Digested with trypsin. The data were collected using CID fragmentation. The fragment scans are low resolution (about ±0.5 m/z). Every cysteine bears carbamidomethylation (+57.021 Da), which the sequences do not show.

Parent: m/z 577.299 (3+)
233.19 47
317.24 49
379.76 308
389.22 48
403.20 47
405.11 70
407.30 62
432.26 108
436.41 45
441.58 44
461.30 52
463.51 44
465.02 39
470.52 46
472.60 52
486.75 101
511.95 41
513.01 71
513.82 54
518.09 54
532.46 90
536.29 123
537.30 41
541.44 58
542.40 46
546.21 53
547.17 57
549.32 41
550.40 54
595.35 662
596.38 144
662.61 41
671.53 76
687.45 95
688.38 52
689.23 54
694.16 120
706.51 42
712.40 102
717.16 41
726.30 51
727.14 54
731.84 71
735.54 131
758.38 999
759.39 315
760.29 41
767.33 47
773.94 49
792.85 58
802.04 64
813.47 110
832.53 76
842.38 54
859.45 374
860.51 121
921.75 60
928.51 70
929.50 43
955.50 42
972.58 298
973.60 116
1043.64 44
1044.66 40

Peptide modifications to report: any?
Yes - formylation on S7.

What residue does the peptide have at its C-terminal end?
Lysine [K].

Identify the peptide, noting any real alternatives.
LFQGQLS(fo)GLYYDGLK [high]

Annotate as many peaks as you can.
317.24 (y3); 432.26 (y4); 595.35 (y5); 758.38 (y6); 379.76 (y6(2+)); 436.41 (y7(2+)); 928.51 (y8); 1043.64 (y9); 671.53 (y12(2+)); 735.54 (y13(2+)); 389.22 (b3); 687.45 (b6); 859.45 (b8); 972.58 (b9); 486.75 (b9(2+)); 233.19 (a2); 596.38 (y5+i); 688.38 (b6+i); 759.39 (y6+i); 860.51 (b8+i); 929.50 (y8+i); 973.60 (b9+i)